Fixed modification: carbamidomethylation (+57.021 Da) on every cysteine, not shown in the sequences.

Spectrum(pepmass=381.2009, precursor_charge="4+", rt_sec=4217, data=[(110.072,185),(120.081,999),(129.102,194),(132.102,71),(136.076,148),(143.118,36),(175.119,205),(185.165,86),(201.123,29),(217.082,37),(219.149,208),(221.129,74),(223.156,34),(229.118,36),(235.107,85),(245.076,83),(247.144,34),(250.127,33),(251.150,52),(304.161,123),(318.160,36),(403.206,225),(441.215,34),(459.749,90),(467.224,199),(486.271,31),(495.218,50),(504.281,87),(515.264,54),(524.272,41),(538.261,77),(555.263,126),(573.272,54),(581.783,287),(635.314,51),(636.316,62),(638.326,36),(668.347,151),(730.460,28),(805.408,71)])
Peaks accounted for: 110.072 = immonium H | 120.081 = immonium F | 175.119 = y1 | 201.123 = ID-CO internal | 217.082 = DE-CO internal | 219.149 = a2 | 223.156 = LH-CO internal | 229.118 = ID internal | 245.076 = DE internal | 247.144 = b2 | 251.150 = LH internal | 304.161 = y2 | 403.206 = y6^2 | 441.215 = y3 | 459.749 = y7^2 | 495.218 = DELH internal | 515.264 = y8-H2O^2 | 524.272 = y8^2 | 555.263 = y4 | 573.272 = y9-NH3^2 | 581.783 = y9^2 | 638.326 = y10^2 | 668.347 = y5 | 805.408 = y6
Plausible peptides:
* FVIDELHLNHER [secure, 99%]
Formula: C68H104N20O20 | Mass error: +0.6 ppm | Share of listed intensity explained: 71% | Bond coverage: 10 of 11 | Source protein: ZP domain-containing protein (NEMVEDRAFT_v1g212811, A7SIJ8)
Another precursor seems to contribute: DFKLPAYER, charge 3, m/z 380.20; its peaks: 467.224 = y3 | 504.281 = b4 | 538.261 = y4 | 635.314 = y5

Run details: Sample organism: Nematostella vectensis. Protease used: trypsin. Setup: Q Exactive, HCD.